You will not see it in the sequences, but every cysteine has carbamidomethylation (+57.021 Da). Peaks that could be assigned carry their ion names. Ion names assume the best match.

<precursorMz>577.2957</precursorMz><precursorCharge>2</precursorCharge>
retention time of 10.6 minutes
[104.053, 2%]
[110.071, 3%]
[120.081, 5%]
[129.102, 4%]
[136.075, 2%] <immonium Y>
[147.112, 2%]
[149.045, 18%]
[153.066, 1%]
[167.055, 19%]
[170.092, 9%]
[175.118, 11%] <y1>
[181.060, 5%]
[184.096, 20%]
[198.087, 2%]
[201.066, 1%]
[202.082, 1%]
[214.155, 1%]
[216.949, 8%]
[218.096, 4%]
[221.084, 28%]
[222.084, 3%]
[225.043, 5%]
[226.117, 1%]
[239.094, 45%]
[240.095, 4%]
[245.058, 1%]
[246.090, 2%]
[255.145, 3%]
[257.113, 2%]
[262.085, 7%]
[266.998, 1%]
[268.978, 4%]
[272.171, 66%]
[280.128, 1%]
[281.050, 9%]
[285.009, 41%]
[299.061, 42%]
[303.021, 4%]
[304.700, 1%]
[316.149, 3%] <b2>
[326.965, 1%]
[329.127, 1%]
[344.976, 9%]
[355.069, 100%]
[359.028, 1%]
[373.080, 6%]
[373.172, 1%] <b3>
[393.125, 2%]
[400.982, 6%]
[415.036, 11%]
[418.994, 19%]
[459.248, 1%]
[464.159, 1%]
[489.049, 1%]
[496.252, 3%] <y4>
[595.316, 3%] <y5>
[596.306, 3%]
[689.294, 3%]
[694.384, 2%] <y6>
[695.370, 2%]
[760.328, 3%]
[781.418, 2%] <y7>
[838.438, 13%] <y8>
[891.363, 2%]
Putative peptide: SK(succ)GSVVASYR
Confidence: about even

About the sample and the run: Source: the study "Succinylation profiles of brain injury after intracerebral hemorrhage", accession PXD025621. Source organism: Mus musculus. Sample conditions: strain: C57BL/6; material: brain tissue; treatment: sham (saline injection); time: 3 days after surgery; extract: succinyllysine-enriched peptides. Peptides were produced with trypsin as the protease. Fragment spectra were generated by HCD and measured on Q Exactive HF.